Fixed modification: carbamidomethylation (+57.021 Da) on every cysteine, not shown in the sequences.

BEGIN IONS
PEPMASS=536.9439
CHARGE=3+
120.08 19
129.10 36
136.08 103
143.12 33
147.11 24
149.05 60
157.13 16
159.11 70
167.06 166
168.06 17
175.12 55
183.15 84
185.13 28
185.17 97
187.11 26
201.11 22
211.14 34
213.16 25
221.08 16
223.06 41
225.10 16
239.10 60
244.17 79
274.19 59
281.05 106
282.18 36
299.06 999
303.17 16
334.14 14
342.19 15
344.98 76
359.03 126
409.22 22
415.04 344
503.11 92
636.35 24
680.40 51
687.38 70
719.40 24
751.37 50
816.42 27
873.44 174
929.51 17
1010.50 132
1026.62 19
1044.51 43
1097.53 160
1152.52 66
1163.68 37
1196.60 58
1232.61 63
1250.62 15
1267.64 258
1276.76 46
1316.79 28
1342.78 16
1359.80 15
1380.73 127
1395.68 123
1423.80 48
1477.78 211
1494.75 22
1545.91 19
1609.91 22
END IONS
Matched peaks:
175.12 → y1
274.19 → y2
687.38 → y6
816.42 → y7
873.44 → y8
1010.50 → y9
1097.53 → y10
1196.60 → y11
1267.64 → y12
1380.73 → y13
1477.78 → y14
342.19 → b3
1250.62 → y12-NH3
201.11 → a2
282.18 → internal PIA
Candidate sequences:
1. MPIAVSHGEGQVEVR [secure]
Elemental formula: C68H113N21O22S; Calculated monoisotopic mass: 1607.8090 Da; Mass error: +0.6 ppm; Explained intensity: 28%; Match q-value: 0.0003

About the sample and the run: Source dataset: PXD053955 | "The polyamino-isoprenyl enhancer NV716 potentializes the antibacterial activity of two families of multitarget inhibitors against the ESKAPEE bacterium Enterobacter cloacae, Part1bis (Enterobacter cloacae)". In terms of species, the sample is from Enterobacter cloacae. Experimental condition: strain: ATCC 23355; material: cell lysate; extract: streptavidin enrichment of click-labelled proteins. The protein sample was treated with trypsin for digestion. Acquisition instrument: Q Exactive Plus. The peak lists were processed by MaxQuant, which moves fragments of known charge to their 1+ m/z.